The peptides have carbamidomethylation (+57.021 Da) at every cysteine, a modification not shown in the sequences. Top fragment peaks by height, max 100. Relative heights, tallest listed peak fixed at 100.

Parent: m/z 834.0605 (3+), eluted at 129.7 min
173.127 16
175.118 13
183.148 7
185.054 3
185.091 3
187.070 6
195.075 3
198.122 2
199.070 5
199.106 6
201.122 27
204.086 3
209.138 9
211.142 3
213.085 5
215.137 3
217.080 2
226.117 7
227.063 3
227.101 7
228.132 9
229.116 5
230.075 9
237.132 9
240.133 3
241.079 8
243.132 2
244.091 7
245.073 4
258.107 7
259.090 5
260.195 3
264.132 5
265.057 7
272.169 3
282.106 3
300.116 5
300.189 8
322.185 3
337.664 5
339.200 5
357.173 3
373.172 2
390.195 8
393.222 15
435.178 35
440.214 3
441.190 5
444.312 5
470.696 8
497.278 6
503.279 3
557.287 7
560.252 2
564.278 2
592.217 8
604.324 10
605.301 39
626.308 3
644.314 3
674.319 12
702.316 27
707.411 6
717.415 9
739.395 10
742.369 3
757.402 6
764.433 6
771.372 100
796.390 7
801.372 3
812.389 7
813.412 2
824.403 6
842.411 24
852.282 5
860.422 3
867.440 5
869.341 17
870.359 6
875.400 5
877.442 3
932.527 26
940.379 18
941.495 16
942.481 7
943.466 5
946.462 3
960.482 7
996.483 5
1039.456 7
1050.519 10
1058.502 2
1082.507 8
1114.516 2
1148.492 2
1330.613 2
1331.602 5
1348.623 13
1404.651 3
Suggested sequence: SLVQESLSTNSSDLVAPS[+79.9663]PDAFR, 99%
PTMs: phosphorylation on S18 | Elemental formula: C103H167N28O42P | Theoretical neutral mass: 2499.1530 Da | Explained intensity: 54% | Backbone bonds with an ion: 13 of 22 | Order not shown by the fragments: S1-L2, Q4-E5, S8-D13, P17-S18, P19-D20
Fragment annotation:
m/z 173.127: a2
m/z 175.118: y1
m/z 185.091: int(PD-CO)
m/z 187.070: int(DA)
m/z 199.070: int(ES-H2O)
m/z 201.122: b2
m/z 213.085: int(PD)
m/z 217.080: int(ES)
m/z 228.132: int(VQ)
m/z 229.116: int(DL)
m/z 258.107: int(QE)
m/z 265.057: int(PS[+79.9663])
m/z 300.189: b3
m/z 322.185: y2
m/z 337.664: y6-H3PO4²⁺
m/z 357.173: int(VQE)
m/z 393.222: y3
m/z 435.178: y7²⁺
m/z 470.696: y8²⁺
m/z 557.287: b5
m/z 605.301: y5
m/z 626.308: b6-H2O
m/z 644.314: b6
m/z 674.319: y6-H3PO4
m/z 739.395: b7-H2O
m/z 757.402: b7
m/z 771.372: y7-H3PO4
m/z 842.411: y8-H3PO4
m/z 869.341: y7
m/z 940.379: y8
m/z 1039.456: y9
m/z 1330.613: b13-H2O
m/z 1331.602: b13-NH3
m/z 1348.623: b13

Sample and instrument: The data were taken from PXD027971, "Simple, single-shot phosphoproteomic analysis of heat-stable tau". Species listed for the study: Macaca mulatta and Rattus norvegicus. Sample conditions: material: dorsolateral prefrontal cortex; time: 7 years of age; age group: young; extract: heat-stable fraction, TiO2 phosphopeptide enrichment. Protease: trypsin. Measured on Q Exactive.